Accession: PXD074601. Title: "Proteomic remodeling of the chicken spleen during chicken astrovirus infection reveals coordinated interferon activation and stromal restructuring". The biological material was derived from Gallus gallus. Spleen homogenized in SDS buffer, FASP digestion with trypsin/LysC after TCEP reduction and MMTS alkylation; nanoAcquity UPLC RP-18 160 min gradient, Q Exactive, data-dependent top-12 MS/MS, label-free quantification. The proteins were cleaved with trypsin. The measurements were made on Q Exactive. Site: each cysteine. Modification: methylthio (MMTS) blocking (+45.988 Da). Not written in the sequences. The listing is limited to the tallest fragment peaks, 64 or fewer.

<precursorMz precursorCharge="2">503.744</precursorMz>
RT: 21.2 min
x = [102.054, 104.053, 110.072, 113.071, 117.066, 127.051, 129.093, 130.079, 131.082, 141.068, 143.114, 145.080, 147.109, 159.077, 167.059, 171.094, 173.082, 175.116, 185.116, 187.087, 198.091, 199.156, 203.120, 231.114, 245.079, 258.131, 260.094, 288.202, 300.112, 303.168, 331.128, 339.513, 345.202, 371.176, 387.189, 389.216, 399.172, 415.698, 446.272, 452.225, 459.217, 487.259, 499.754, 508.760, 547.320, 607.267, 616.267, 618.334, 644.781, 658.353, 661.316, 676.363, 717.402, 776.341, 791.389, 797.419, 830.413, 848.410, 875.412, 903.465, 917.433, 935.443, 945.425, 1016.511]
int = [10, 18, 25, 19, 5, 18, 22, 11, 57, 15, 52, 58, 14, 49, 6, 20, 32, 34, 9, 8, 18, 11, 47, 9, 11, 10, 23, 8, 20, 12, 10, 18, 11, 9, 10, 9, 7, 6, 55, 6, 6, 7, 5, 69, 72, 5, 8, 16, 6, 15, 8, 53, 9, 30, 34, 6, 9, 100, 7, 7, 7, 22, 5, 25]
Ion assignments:
ion	m/z
y1+ +R	175.116
y2+ +I	288.202
y4+ +GT	446.272
y5+ +T	547.320
y6+ +E	676.363
y7+ +D	791.389
y8+ +G	848.410
y9+ +S	935.443
b2+ +AS	159.077
b4+ +GD	331.128
y6-H2O+	658.353
y7-H2O++	387.189
y9-H2O+	917.433
y9-H2O++	459.217
b2-H2O+	141.068
a2+	131.082
int. DE	245.079
Imm-E	102.054
Candidate peptides:
1. ASGDETGTIR (0.99)
Calculated monoisotopic mass: 1005.4727 Da | Cleavages seen: 8 of 9 | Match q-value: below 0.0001 | Taxon: Gallus gallus | Observed mass: 1005.473 Da | Order not fixed by the main ion series: G7-T8